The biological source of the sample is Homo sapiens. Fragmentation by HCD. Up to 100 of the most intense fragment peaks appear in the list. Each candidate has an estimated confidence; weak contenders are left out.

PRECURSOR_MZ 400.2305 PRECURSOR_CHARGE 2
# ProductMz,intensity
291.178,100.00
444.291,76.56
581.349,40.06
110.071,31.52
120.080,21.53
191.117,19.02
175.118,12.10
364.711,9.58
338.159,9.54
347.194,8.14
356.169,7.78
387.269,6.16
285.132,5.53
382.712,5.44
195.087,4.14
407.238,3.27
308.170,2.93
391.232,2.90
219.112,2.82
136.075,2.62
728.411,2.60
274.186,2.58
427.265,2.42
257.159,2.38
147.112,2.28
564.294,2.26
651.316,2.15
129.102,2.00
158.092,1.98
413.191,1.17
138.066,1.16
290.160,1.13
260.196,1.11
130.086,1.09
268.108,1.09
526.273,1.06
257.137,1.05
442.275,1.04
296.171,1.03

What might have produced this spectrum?
1. AFHGLVR, 99%

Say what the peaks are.
110.071 (imm H), 120.080 (imm F), 158.092 (y1-NH3+), 175.118 (y1+), 191.117 (a2+), 195.087 (int HG), 219.112 (b2+), 257.137 (int FH-CO), 257.159 (y2-NH3+), 274.186 (y2+), 285.132 (int FH), 291.178 (y5++), 308.170 (int HGL), 338.159 (b3-H2O+), 356.169 (b3+), 364.711 (y6++), 387.269 (y3+), 407.238 (int HGLV), 413.191 (b4+), 427.265 (y4-NH3+), 444.291 (y4+), 526.273 (b5+), 581.349 (y5+), 728.411 (y6+)

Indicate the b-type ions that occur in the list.
b2, b3, b4 and b5.

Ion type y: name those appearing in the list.
y1, y2, y3, y4, y5 and y6.

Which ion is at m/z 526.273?
For m/z 526.273, the assignment is b5+: the first 5 residues (AFHGL), charge 1+.